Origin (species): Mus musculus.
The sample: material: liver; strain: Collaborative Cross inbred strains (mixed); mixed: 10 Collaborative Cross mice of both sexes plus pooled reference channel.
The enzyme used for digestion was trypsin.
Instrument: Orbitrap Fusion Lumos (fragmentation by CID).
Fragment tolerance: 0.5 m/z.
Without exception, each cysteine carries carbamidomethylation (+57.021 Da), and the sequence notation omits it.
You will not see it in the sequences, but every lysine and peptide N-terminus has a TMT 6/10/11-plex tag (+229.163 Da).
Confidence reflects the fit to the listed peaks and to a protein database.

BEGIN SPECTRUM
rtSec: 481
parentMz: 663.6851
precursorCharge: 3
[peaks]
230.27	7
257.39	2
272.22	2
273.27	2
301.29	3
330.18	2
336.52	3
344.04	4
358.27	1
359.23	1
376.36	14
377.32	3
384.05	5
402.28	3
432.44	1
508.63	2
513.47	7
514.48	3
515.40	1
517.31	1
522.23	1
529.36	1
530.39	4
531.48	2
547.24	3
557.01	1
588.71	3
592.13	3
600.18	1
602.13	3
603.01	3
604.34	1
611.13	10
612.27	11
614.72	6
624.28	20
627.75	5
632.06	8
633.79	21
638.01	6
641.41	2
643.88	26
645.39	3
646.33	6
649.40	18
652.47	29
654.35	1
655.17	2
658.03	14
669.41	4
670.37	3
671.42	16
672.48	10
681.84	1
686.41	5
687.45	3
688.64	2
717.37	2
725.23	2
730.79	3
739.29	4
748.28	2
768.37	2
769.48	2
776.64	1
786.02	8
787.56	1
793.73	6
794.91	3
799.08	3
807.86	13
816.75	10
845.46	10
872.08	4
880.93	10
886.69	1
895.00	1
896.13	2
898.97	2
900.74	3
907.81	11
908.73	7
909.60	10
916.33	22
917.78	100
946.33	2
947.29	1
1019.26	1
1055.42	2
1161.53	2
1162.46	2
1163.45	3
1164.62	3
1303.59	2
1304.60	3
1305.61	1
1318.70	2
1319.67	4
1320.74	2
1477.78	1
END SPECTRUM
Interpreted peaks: y(1)+ +K 376.36, y(4)+ +GTH 671.42, y(4)++ 336.52, y(9)+ 1303.59, y(9)++ 652.47, b(1)+ +A 301.29, b(2)+ +T 402.28, b(3)+ +Q 530.39, b(4)+ +R 686.41, b(9)+ 1318.70, b(12)++ +GTH 807.86, b(4)-NH3+ 669.41, precursor-H2O+++ 658.03, y(1)+ isotope 377.32, b(4)+ isotope 687.45
Matches:
* ATQRPPYCDGTHK | 0.99
Modified residues: only the fixed ones
Molecular formula: C80[13C]8H139N23[15N]2O25S
Theoretical neutral mass: 1988.0304 Da
Intensity explained: 20%
Cleavages seen: 6 of 12
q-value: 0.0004
Protein's organism: Mus musculus
Observed mass: 1988.033 Da
Stretches of unproven order: P5-D9, G10-H12